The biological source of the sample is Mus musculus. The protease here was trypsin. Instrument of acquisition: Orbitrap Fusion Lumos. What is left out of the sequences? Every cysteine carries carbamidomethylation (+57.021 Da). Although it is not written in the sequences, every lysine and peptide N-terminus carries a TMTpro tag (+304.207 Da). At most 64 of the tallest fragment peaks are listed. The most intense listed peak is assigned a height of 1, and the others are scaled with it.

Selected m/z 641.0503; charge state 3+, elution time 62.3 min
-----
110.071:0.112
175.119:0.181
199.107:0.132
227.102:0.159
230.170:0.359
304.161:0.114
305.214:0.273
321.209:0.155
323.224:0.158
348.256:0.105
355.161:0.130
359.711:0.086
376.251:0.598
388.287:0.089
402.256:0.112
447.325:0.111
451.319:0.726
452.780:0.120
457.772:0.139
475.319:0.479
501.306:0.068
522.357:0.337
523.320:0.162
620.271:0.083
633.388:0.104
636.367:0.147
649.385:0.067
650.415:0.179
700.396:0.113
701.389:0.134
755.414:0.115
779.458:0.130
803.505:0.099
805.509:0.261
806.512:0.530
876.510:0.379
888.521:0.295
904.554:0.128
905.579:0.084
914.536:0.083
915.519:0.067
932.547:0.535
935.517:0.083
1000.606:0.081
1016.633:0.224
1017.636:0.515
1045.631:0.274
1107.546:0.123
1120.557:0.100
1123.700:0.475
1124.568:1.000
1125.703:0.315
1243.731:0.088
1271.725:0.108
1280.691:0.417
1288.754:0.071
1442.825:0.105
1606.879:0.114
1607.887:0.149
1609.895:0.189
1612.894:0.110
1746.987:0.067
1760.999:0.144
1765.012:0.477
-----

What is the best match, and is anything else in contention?
REQITLPEQAK
How sure: 0.99
Close rivals: none

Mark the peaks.
305.214 whole tag; 355.161 internal PEQ; 359.711 b3++; 451.319 y1+; 457.772 b5-H2O++; 522.357 y2+; 523.320 b6++; 633.388 y3-NH3+; 636.367 b8++; 650.415 y3+; 700.396 b9++; 701.389 b3-NH3+; 779.458 y4+; 876.510 y5+; 904.554 a5+; 914.536 b5-H2O+; 915.519 b5-NH3+; 932.547 b5+; 1017.636 a6+; 1045.631 b6+; 1243.731 a8+; 1271.725 b8+; 1442.825 y10-H2O+

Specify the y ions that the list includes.
y1, y2, y3, y4 and y5.